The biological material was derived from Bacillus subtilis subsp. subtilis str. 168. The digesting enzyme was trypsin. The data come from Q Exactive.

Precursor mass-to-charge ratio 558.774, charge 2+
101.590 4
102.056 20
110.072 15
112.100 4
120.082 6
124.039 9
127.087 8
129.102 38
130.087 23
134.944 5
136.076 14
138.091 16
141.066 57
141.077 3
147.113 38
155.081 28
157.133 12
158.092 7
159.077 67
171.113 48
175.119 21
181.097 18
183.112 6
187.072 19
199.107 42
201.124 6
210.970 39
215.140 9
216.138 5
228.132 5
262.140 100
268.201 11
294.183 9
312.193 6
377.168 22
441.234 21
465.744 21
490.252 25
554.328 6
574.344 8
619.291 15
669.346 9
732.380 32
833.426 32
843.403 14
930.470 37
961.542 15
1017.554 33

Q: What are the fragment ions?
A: [(102.056, "immonium E"), (129.102, "y1-H2O"), (130.087, "y1-NH3"), (147.113, "y1"), (159.077, "a2"), (171.113, "PT-CO internal"), (181.097, "PT-H2O internal"), (187.072, "b2"), (199.107, "PT internal"), (215.140, "TL internal"), (262.140, "y2"), (294.183, "PTL-H2O internal"), (312.193, "PTL internal"), (377.168, "y3"), (441.234, "EPTL internal"), (465.744, "y8 2+"), (490.252, "y4"), (619.291, "y5"), (669.346, "PTLELN[Deamidated] internal"), (732.380, "y6"), (833.426, "y7")]

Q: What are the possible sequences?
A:
* GEPTLELN[Deamidated]DK | 99%

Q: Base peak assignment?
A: At m/z 262.140 the ion is y2, which denotes the last 2 residues (DK), charge 1+.

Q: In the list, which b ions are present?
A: b2.

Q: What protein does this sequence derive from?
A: Glutamine synthetase (glnA, P12425), residues 144 to 153.